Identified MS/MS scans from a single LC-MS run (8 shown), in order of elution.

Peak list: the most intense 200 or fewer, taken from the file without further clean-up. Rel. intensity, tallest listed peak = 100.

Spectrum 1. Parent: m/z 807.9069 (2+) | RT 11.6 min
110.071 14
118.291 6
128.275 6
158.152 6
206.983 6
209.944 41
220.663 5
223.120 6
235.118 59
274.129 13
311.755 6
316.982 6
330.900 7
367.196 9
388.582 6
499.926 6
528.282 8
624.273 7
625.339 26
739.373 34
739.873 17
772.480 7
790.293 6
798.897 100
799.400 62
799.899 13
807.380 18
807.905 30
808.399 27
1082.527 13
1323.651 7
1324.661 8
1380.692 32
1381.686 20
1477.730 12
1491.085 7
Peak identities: imm. H at 110.071, b_2 at 235.118, b_3-H2O at 274.129, y_4 at 528.282, y_5 at 625.339, y_14^2 at 739.373, y_14^2+i at 739.873, precursor-H2O^2 at 798.897, precursor-H2O^2+i at 799.400, precursor-H2O^2+2i at 799.899, precursor^2 at 807.905, y_9 at 1082.527, y_12 at 1323.651, y_12+i at 1324.661, y_13 at 1380.692, y_13+i at 1381.686, y_14 at 1477.730
Peptide: HPGAGINQSQPPQQR (strong, 90%)
Calculated monoisotopic mass: 1613.8023 Da | Cleavages seen: 6 of 14 | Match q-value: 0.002

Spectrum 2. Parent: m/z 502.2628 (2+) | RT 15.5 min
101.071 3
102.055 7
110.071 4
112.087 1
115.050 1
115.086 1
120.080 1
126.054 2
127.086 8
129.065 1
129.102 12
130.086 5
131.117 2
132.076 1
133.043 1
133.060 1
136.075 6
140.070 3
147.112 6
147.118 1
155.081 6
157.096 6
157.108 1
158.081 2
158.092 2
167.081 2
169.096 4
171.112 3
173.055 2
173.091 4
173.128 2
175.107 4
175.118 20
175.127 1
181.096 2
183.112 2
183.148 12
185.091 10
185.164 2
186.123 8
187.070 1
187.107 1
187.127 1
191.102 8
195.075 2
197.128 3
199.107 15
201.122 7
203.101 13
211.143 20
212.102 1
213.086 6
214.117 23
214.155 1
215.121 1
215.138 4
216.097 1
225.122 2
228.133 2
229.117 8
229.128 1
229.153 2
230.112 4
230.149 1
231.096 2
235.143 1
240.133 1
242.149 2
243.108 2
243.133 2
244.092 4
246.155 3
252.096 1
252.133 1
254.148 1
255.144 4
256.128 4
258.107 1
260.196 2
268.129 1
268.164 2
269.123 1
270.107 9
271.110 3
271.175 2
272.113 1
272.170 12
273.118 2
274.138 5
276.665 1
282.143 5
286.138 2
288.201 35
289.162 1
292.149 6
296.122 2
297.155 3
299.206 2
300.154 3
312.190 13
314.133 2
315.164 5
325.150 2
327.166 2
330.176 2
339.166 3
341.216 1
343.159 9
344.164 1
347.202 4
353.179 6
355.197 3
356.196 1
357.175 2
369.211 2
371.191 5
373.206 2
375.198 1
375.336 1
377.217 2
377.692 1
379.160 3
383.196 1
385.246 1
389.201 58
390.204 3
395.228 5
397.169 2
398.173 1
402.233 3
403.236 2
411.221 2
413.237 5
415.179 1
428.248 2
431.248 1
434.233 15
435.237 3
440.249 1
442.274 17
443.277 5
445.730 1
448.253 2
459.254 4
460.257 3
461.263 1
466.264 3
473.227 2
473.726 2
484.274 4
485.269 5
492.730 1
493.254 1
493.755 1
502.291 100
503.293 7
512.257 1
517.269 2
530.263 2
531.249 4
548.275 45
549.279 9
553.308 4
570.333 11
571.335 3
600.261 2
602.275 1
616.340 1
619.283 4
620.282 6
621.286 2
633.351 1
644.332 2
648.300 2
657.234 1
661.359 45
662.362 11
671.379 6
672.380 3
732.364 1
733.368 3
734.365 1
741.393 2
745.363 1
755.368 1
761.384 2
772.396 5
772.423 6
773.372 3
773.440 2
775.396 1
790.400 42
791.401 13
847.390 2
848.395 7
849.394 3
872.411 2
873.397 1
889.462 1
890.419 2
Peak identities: imm. E at 102.055, imm. R-NH3 at 112.087, b_2 at 115.050, y_1-H2O at 157.108, y_1-NH3 at 158.092, y_1 at 175.118, a_3 at 186.123, a_3+i at 187.127, b_3 at 214.117, b_3+i at 215.121, y_2-NH3 at 229.128, y_2 at 246.155, internal GVE-H2O at 268.129, internal GVE at 286.138, a_4 at 315.164, b_4-H2O at 325.150, y_3-NH3 at 330.176, internal ELN-H2O at 339.166, b_4 at 343.159, b_4+i at 344.164, y_3 at 347.202, internal ELN at 357.175, y_4 at 434.233, y_4+i at 435.237, precursor-H2O^2 at 493.254, precursor-H2O^2+i at 493.755, y_5-H2O at 530.263, y_5-NH3 at 531.249, y_5 at 548.275, y_5+i at 549.279, y_6-NH3 at 644.332, y_6 at 661.359, y_6+i at 662.362, y_7-H2O at 772.396, y_7-NH3 at 773.372, y_7 at 790.400, y_7+i at 791.401, y_8 at 889.462
Peptide: GGVELNSTAR (very strong, 99%)
Calculated monoisotopic mass: 1002.5094 Da | Cleavages seen: 8 of 9 | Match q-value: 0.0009

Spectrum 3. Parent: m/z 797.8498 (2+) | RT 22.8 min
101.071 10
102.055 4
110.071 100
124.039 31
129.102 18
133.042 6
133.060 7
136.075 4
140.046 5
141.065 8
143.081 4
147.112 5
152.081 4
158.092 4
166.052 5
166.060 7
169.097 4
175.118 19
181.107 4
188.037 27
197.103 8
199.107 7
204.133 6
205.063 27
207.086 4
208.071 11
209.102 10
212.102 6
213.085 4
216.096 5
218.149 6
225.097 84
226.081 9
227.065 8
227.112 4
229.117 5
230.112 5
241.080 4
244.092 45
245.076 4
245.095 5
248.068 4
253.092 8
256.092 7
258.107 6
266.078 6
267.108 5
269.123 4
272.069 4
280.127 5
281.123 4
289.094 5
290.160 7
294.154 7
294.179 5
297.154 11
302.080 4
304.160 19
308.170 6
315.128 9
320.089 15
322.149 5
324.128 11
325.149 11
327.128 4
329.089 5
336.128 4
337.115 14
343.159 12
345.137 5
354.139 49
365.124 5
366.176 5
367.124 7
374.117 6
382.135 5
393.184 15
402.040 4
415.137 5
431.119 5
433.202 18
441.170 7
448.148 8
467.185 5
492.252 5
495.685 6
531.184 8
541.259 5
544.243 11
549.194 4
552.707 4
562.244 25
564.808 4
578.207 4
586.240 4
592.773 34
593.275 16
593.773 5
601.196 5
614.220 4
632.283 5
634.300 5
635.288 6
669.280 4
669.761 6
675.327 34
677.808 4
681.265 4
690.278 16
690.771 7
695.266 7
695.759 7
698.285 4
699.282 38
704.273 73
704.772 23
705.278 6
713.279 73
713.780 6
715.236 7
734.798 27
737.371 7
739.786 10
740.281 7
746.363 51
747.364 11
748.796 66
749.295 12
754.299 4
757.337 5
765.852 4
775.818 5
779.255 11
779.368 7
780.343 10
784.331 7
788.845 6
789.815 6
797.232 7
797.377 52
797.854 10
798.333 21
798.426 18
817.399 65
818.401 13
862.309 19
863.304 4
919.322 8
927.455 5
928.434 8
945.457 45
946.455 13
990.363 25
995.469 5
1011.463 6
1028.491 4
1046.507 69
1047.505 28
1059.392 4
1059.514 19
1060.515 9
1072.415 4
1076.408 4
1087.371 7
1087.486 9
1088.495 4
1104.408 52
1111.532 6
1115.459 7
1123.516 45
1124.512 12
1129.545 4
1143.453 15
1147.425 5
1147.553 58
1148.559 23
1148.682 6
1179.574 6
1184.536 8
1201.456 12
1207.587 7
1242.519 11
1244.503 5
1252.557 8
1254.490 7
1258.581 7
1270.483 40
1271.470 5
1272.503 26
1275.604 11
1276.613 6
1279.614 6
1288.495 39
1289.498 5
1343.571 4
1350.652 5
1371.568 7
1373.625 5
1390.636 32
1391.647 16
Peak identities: imm. Q at 101.071, imm. E at 102.055, b_2-CH4SO at 141.065, y_1-NH3 at 158.092, y_1 at 175.118, b_2 at 205.063, b_3-CH4SO at 256.092, b_3-H2O at 302.080, y_2 at 304.160, b_3 at 320.089, internal DQT-H2O at 327.128, internal DQT at 345.137, b_4-NH3 at 431.119, y_3 at 433.202, b_4 at 448.148, b_5-H2O at 531.184, b_5 at 549.194, y_4 at 562.244, b_6-CH4SO at 586.240, y_5 at 675.327, y_6 at 746.363, y_6+i at 747.364, precursor-CH4SO^2 at 765.852, precursor-H2O^2 at 788.845, precursor^2 at 797.854, y_7 at 817.399, y_7+i at 818.401, y_8-H2O at 927.455, y_8-NH3 at 928.434, y_8 at 945.457, y_8+i at 946.455, y_9-H2O at 1028.491, y_9 at 1046.507, y_9+i at 1047.505, y_10-H2O at 1129.545, y_10 at 1147.553, y_10+i at 1148.559, y_11-NH3 at 1258.581, y_11 at 1275.604, y_11+i at 1276.613, y_12 at 1390.636, y_12+i at 1391.647
Peptide: GM[Oxidation]DQTTQAALEEER (strong, 90%)
Calculated monoisotopic mass: 1593.6941 Da | Cleavages seen: 12 of 13 | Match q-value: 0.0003

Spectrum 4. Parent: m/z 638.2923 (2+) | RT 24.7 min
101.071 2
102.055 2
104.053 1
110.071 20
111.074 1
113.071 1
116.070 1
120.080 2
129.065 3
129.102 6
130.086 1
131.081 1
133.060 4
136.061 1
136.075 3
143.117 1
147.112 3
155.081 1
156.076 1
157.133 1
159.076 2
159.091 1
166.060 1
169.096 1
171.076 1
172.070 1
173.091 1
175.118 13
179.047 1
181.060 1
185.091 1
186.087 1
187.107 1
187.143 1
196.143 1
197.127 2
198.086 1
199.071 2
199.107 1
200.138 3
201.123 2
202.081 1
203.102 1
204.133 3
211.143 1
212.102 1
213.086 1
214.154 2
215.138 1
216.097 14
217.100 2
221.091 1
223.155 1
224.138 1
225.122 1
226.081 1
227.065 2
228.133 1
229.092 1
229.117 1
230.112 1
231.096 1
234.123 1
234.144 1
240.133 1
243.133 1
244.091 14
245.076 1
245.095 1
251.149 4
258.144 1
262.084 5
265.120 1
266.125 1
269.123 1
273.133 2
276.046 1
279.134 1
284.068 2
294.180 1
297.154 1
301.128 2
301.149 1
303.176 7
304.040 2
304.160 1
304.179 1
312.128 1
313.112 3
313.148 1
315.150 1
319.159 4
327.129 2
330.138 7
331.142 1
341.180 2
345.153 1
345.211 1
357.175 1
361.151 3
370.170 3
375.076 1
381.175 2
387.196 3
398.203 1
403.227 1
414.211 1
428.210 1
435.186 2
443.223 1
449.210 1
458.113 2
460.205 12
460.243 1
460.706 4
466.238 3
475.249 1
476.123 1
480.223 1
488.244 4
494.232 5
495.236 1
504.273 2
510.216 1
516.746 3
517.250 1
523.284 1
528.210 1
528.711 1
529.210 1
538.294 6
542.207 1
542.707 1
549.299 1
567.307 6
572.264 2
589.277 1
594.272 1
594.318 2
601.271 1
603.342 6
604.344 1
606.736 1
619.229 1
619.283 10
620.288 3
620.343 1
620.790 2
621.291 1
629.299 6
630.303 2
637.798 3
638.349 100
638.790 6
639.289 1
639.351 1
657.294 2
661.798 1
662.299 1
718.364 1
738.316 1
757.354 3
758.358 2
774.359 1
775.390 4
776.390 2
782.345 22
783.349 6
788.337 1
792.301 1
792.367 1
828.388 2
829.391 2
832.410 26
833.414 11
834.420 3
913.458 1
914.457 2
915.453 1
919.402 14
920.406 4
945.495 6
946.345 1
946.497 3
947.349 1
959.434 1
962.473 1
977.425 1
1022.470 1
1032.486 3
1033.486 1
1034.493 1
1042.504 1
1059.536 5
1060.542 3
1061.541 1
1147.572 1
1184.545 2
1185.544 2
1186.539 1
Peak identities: imm. Q at 101.071, imm. M at 104.053, imm. H at 110.071, imm. H+i at 111.074, imm. Y at 136.075, y_1 at 175.118, internal PD-CO at 185.091, internal TP at 199.107, internal PD at 213.086, a_2 at 216.097, a_2+i at 217.100, internal LH-CO at 223.155, b_2-H2O at 226.081, b_2-NH3 at 227.065, b_2 at 244.091, b_2+i at 245.095, internal LH at 251.149, internal HY-CO at 273.133, internal HY at 301.128, b_3 at 357.175, y_3-NH3 at 370.170, y_3 at 387.196, internal LHY at 414.211, y_7^2 at 460.205, y_7^2+i at 460.706, a_4 at 466.238, y_4 at 488.244, b_4 at 494.232, b_4+i at 495.236, y_8^2 at 516.746, y_8^2+i at 517.250, y_9-NH3^2 at 572.264, y_5-H2O at 601.271, y_5 at 619.283, y_5+i at 620.288, y_5+2i at 621.291, a_5 at 629.299, a_5+i at 630.303, b_5 at 657.294, y_6 at 782.345, y_6+i at 783.349, b_6 at 788.337, y_7 at 919.402, y_7+i at 920.406, y_8 at 1032.486, y_8+i at 1033.486, y_8+2i at 1034.493
Peptide: DQLHYMTPDR (very strong, 99%)
Calculated monoisotopic mass: 1274.5714 Da | Cleavages seen: 7 of 9 | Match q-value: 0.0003
Likely interfering peptide: TNNLGGDVTVER (2+, m/z 637.82): y_2 at 304.160, b_3 at 330.138, y_3 at 403.227, b_4 at 443.223, y_4 at 504.273, y_5 at 603.342, y_6 at 718.364, y_7 at 775.390, y_8 at 832.410, y_9 at 945.495, y_10 at 1059.536

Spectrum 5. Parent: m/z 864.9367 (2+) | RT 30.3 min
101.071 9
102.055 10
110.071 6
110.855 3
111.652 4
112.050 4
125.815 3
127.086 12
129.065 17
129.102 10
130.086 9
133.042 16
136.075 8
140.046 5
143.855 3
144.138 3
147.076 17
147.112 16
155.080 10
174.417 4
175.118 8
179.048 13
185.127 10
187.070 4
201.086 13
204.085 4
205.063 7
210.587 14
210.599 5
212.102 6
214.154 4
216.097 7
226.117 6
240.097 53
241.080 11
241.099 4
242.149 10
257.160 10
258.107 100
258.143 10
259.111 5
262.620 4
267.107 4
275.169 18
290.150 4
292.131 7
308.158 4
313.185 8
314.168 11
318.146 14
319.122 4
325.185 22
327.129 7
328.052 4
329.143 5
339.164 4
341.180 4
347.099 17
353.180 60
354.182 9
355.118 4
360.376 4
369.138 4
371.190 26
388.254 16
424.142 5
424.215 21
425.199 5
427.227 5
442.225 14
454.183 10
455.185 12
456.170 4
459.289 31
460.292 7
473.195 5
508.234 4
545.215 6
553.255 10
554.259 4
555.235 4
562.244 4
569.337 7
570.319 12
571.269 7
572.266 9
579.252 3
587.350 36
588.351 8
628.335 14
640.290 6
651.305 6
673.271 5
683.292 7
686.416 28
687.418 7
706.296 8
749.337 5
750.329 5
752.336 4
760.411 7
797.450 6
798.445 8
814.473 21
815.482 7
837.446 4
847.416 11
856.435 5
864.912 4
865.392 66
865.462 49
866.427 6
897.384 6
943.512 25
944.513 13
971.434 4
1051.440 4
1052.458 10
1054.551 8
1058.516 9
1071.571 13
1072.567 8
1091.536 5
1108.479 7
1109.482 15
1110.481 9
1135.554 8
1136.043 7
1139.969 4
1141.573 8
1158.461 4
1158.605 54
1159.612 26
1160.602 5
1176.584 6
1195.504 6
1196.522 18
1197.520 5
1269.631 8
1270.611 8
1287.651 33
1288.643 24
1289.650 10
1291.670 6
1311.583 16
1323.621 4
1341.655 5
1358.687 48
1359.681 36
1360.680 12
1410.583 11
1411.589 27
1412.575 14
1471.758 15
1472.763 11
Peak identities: imm. Q at 101.071, a_1 at 102.055, y_1-H2O at 129.102, y_1-NH3 at 130.086, y_1 at 147.112, internal IA at 185.127, internal AE at 201.086, internal QI-CO at 214.154, internal SQ at 216.097, b_2-H2O at 240.097, b_2-NH3 at 241.080, b_2-H2O+i at 241.099, internal QI at 242.149, y_2-H2O at 257.160, b_2 at 258.107, y_2-NH3 at 258.143, b_2+i at 259.111, y_2 at 275.169, internal QIA at 313.185, internal IAE at 314.168, b_3-H2O at 353.180, b_3-H2O+i at 354.182, b_3 at 371.190, y_3 at 388.254, b_4-H2O at 424.215, b_4-NH3 at 425.199, internal QVQA at 427.227, b_4 at 442.225, y_4 at 459.289, y_4+i at 460.292, internal SQEQ at 473.195, b_5-H2O at 553.255, b_5-H2O+i at 554.259, y_5-NH3 at 570.319, b_5 at 571.269, y_5 at 587.350, y_5+i at 588.351, b_6-H2O at 640.290, y_6 at 686.416, y_6+i at 687.418, y_7-NH3 at 797.450, y_7 at 814.473, y_7+i at 815.482, b_8-H2O at 897.384, y_8 at 943.512, y_8+i at 944.513, y_9-NH3 at 1054.551, y_9 at 1071.571, y_9+i at 1072.567, y_10-NH3 at 1141.573, y_10 at 1158.605, y_10+i at 1159.612, y_11-H2O at 1269.631, y_11-NH3 at 1270.611, y_11 at 1287.651, b_12-H2O at 1323.621, y_12-NH3 at 1341.655, y_12 at 1358.687, y_12+i at 1359.681, y_12+2i at 1360.680, y_13 at 1471.758, y_13+i at 1472.763
Peptide: EQIAESQEQVQALQK (strong, 90%)
Calculated monoisotopic mass: 1727.8690 Da | Cleavages seen: 13 of 14 | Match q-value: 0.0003

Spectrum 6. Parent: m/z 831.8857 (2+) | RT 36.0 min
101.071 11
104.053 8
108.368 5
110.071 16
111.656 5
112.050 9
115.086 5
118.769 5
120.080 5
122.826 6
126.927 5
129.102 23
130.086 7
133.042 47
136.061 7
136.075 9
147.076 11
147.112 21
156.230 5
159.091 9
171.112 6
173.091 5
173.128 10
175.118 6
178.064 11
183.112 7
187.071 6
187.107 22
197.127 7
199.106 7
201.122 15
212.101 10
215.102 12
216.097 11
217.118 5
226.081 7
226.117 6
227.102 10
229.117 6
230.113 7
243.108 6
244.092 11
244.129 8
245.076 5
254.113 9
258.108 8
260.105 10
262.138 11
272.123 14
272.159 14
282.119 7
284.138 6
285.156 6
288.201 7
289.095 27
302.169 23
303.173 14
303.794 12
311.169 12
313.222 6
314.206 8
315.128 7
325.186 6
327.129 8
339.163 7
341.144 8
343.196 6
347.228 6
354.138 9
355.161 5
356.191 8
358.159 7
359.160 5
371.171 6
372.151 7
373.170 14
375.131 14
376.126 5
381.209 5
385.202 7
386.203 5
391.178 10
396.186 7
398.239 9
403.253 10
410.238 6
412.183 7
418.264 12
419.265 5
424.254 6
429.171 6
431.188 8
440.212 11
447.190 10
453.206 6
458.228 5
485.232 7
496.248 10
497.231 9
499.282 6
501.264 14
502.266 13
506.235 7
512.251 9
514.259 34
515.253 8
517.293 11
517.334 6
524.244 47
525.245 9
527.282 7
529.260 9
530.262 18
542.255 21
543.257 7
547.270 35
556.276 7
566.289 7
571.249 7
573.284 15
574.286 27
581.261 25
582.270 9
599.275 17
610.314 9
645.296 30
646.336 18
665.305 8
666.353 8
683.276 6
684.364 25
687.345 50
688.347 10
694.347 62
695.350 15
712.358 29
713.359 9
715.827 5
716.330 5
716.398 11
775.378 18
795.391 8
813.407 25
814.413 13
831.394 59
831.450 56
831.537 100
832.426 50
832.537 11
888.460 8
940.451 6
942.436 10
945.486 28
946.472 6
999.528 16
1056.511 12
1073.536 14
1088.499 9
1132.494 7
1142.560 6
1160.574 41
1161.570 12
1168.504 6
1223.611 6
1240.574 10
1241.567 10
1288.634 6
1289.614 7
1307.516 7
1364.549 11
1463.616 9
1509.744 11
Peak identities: imm. Q at 101.071, y_1-H2O at 129.102, y_1-NH3 at 130.086, imm. C(cam) at 133.042, y_1 at 147.112, a_2 at 187.107, b_2 at 215.102, y_2-H2O at 244.129, y_2 at 262.138, y_3-H2O at 373.170, b_3 at 375.131, internal C[Carbamidomethyl]QS at 376.126, internal SQGL at 386.203, y_3 at 391.178, y_5-H2O at 529.260, y_5 at 547.270, y_6 at 646.336, y_13-H2O^2 at 715.827, y_13-H2O^2+i at 716.330, y_7 at 775.378, y_8 at 888.460, y_9 at 945.486, y_10-NH3 at 1056.511, y_10 at 1073.536, y_11-H2O at 1142.560, y_11 at 1160.574, y_11+i at 1161.570, y_12 at 1288.634
Peptide: DVC[Carbamidomethyl]QSQGLEVGVEDK (very strong, 99%)
Calculated monoisotopic mass: 1661.7567 Da | Cleavages seen: 12 of 14 | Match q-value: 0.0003

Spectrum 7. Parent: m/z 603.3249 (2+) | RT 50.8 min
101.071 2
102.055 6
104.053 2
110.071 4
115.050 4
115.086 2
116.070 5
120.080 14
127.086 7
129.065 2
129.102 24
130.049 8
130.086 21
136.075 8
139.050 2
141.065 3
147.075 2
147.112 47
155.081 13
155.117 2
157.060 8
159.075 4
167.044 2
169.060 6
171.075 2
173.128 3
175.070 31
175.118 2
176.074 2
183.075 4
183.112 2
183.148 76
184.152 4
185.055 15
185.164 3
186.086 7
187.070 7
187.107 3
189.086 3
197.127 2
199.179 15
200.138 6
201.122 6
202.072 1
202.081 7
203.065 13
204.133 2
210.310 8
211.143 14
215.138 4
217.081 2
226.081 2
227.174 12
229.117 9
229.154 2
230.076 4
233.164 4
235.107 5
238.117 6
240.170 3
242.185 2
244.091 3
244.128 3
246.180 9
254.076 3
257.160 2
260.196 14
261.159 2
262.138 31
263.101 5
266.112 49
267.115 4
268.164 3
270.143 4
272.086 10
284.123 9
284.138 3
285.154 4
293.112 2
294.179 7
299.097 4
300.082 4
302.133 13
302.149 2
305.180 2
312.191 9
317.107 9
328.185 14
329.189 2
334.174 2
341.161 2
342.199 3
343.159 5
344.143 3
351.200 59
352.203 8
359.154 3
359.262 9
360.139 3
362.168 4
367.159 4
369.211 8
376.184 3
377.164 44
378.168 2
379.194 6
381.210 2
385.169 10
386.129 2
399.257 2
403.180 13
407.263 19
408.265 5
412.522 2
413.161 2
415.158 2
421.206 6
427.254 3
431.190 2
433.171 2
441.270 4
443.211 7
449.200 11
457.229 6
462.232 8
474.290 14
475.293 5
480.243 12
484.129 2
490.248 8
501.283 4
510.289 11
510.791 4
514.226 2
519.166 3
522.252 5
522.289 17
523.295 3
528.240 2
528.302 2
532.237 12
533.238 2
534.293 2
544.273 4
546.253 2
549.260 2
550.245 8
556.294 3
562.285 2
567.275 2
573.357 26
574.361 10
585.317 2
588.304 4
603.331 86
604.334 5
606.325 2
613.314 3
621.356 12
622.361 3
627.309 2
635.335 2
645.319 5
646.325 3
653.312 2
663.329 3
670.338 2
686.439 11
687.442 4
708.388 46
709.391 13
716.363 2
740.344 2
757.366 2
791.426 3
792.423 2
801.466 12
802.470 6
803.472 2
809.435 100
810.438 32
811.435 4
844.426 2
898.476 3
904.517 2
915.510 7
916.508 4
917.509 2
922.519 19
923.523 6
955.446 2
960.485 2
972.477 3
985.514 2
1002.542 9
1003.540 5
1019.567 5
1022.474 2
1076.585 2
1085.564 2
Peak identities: a_1 at 102.055, imm. F at 120.080, y_1-H2O at 129.102, y_1-NH3 at 130.086, y_1 at 147.112, a_2 at 159.075, b_2-H2O at 169.060, b_2 at 187.070, y_2-H2O at 242.185, y_2 at 260.196, b_3-H2O at 266.112, b_3-H2O+i at 267.115, internal GPI at 268.164, b_3 at 284.123, internal PIT-H2O at 294.179, internal SVD at 302.133, internal PIT at 312.191, internal VDF at 362.168, internal GPIT at 369.211, internal DFI at 376.184, b_4-H2O at 379.194, internal TSVD at 403.180, y_3 at 407.263, y_3+i at 408.265, internal SVDF at 449.200, b_5-H2O at 480.243, y_9-H2O^2 at 501.283, y_9^2 at 510.289, y_9^2+i at 510.791, y_4 at 522.289, y_4+i at 523.295, b_6-H2O at 567.275, internal PITSVD at 613.314, y_5 at 621.356, y_5+i at 622.361, y_6 at 708.388, y_6+i at 709.391, y_7-H2O at 791.426, y_7-H2O+i at 792.423, y_7 at 809.435, y_7+i at 810.438, y_7+2i at 811.435, y_8-H2O at 904.517, y_8 at 922.519, y_8+i at 923.523, y_9-NH3 at 1002.542, y_9-NH3+i at 1003.540, y_9 at 1019.567, y_10 at 1076.585
Peptide: EGPITSVDFIK (very strong, 99%)
Calculated monoisotopic mass: 1204.6340 Da | Cleavages seen: 10 of 10 | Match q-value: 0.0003

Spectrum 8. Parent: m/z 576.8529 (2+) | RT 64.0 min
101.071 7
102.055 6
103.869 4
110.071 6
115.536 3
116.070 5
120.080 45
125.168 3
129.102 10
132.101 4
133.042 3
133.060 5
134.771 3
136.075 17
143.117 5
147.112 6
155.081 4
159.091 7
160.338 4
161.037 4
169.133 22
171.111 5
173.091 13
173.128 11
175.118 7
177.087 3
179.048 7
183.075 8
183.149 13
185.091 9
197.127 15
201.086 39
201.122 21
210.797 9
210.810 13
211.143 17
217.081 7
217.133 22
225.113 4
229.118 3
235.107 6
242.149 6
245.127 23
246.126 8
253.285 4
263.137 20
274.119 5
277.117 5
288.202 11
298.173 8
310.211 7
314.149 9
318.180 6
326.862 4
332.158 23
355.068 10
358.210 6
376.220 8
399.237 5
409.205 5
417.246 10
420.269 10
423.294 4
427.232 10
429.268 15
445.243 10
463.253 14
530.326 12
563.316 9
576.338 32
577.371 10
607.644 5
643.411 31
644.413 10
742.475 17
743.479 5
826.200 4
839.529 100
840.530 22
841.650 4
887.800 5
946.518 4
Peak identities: a_1 at 102.055, a_2 at 173.091, y_1 at 175.118, b_2-H2O at 183.075, b_2 at 201.086, y_2 at 288.202, internal IPV at 310.211, y_3-H2O at 399.237, y_3 at 417.246, y_7^2 at 420.269, internal IPVL at 423.294, y_4 at 530.326, y_5 at 643.411, y_5+i at 644.413, y_6 at 742.475, y_6+i at 743.479, y_7 at 839.529, y_7+i at 840.530
Peptide: EAIPVLLEIR (very strong, 99%)
Calculated monoisotopic mass: 1151.6914 Da | Cleavages seen: 8 of 9 | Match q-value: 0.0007

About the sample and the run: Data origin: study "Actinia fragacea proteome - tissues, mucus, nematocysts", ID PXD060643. The sample analysed here came from Actinia fragacea. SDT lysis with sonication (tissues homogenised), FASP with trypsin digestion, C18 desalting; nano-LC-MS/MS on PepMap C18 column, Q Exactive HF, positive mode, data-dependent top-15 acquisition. Sample conditions: extract: SDT buffer protein extract, trypsin digest. The protease used was trypsin. Measured on Q Exactive HF.